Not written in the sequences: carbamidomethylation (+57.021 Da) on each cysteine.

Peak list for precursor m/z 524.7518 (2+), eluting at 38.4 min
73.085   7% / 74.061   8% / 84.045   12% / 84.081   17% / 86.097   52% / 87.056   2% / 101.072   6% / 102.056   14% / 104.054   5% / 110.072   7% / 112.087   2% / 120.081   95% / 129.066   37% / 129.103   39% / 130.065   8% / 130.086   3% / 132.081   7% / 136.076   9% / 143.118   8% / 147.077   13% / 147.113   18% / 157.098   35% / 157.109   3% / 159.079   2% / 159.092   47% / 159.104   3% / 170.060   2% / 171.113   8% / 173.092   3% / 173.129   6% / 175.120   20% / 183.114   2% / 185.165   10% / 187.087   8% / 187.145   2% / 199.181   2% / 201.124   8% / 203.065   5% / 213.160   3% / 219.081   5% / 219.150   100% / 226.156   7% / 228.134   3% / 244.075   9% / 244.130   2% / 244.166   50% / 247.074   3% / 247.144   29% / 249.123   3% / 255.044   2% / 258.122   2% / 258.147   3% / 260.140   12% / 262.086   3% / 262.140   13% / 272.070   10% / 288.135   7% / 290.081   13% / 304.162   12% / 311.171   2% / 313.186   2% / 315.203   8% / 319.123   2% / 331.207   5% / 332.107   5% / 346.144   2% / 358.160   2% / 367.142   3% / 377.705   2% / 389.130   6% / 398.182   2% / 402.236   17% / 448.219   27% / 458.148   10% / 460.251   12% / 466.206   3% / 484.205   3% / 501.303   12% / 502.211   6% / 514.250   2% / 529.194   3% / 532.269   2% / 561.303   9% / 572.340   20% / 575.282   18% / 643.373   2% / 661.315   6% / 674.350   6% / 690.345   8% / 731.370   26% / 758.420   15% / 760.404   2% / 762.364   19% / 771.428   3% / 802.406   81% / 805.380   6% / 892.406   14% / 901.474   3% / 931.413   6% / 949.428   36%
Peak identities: {"y_1": 147.11, "y_2": 262.14, "y_3": 448.22, "y_4": 561.30, "y_5": 690.35, "y_6": 805.38, "y_7": 892.41, "y_8": 949.43, "b_2": 157.10, "b_3": 244.13, "y_1-NH3": 130.09, "y_8-H2O": 931.41, "a_2": 129.10, "int SDE": 332.11, "int DEI": 358.16, "int GSDE": 389.13, "imm. E-H2O": 84.05, "imm. K-NH3": 84.08, "imm. L/I": 86.10, "imm. E": 102.06, "imm. W": 159.09}
Peptide call: VGSDEIWDK (secure, 99%)
Modified residues: none
Elemental formula: C46H69N11O17
Error: +1.7 ppm
Explained intensity: 30%
Cleavages seen: 8 of 8
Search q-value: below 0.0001
Organism: Paracoccus denitrificans
Residues whose order the peaks leave open: none
Probably mixed in: FVAGVDEVGR/2 at m/z 524.78, with y_1 175.12, b_2 247.14, y_3 331.21, y_4 460.25, y_5 575.28, y_6 674.35, y_7 731.37, y_8 802.41, y_9 901.47

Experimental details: Sample organism: Paracoccus denitrificans PD1222. The sample: strain: PD1222; material: cells; time: mid-exponential phase; extract: SDS lysate, tryptic peptides (SP3). The sample was digested using trypsin. MS used: Q Exactive.